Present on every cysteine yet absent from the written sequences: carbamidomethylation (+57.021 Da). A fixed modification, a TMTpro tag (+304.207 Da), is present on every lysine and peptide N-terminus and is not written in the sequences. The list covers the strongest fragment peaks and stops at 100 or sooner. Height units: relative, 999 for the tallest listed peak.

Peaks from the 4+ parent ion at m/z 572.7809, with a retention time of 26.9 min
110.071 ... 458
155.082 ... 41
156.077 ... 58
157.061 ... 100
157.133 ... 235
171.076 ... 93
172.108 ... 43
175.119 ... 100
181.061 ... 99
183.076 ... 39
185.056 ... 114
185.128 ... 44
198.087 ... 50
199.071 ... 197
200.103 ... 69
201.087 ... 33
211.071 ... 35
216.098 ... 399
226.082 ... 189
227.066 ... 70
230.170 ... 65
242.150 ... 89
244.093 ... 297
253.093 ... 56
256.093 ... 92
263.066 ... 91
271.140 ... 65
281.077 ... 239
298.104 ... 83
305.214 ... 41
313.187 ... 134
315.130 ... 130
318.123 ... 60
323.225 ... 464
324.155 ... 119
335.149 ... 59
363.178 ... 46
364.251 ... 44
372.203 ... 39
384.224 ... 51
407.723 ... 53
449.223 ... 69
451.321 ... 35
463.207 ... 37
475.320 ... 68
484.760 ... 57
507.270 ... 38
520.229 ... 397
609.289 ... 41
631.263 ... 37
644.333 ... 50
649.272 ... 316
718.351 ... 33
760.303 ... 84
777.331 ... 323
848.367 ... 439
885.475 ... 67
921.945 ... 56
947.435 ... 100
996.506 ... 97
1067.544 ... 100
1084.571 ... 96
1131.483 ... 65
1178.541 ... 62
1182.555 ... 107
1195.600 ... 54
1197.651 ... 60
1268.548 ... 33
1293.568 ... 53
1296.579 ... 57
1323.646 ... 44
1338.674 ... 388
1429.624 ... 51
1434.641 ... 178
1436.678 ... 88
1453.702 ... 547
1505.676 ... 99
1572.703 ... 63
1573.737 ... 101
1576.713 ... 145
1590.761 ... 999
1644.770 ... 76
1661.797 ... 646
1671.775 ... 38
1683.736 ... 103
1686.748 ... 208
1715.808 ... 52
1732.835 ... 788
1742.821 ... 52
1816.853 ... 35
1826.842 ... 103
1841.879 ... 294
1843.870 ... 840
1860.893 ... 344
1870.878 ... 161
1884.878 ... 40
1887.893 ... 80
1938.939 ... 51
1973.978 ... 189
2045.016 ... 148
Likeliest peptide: NEAIQAAHDSVAQEGQCR
Est. probability: 0.90
PTMs: only the fixed ones | Molecular formula: C86[13C]7H151N29[15N]2O34S | Precursor error: +0.4 ppm | Share of listed intensity explained: 17% | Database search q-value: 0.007 | Protein: Ubiquitin carboxyl-terminal hydrolase isozyme L1 (Uchl1, Q00981) | Position in protein: 136-153 | Species: Rattus norvegicus | Measured neutral mass: 2287.094 Da
Peak labels: 110.071: imm. H, 848.367: y7+, 520.229: y4+, 777.331: y6+, 649.272: y5+, 947.435: y8+, 175.119: y1+, 760.303: y6-NH3+, 1131.483: y10-H2O+, 318.123: y2-NH3+, 335.149: y2+, 305.214: whole tag, 631.263: y5-H2O+, 463.207: y3+, 1268.548: y11-H2O+

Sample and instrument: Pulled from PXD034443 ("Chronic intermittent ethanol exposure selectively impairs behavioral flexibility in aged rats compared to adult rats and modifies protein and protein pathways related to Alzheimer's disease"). The analysed material came from Rattus norvegicus. Sample conditions: material: hippocampus; time: young adult (8 weeks old at start); tmt mix: ethanol gavage and water gavage rats; fraction: 13. Peptides were generated by digestion with trypsin. Mass spectrometer used: Q Exactive HF.